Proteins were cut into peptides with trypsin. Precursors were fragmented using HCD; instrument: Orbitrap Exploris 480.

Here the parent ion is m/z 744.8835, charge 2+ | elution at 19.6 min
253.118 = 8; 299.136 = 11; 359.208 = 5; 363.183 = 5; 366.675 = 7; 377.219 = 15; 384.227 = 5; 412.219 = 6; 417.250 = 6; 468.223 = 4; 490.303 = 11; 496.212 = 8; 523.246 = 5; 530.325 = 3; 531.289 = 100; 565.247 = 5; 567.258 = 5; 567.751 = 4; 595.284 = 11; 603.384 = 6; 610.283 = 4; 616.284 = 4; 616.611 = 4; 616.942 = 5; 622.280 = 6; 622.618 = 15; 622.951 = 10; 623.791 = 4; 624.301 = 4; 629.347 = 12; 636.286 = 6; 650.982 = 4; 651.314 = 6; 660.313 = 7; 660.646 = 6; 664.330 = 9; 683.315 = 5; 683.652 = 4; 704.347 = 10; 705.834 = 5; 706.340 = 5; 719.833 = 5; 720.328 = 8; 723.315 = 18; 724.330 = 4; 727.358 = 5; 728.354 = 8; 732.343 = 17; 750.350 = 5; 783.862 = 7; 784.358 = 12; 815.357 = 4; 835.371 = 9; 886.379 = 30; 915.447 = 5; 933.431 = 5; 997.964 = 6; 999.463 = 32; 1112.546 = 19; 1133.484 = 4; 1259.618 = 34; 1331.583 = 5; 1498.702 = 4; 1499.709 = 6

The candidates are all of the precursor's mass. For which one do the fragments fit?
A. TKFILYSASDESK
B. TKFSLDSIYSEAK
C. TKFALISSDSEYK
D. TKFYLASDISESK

A = TKFILYSASDESK. Matched ions (b and y): 10 for A, 3 for B, 4 for C and 4 for D.

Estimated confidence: confident
Peak annotations:
ion	m/z
b3-H2O	359.208
b3	377.219
b4	490.303
y5	565.247
b5	603.384
y6	636.286
y7	723.315
y8	886.379
y9	999.463
y10	1112.546
y11	1259.618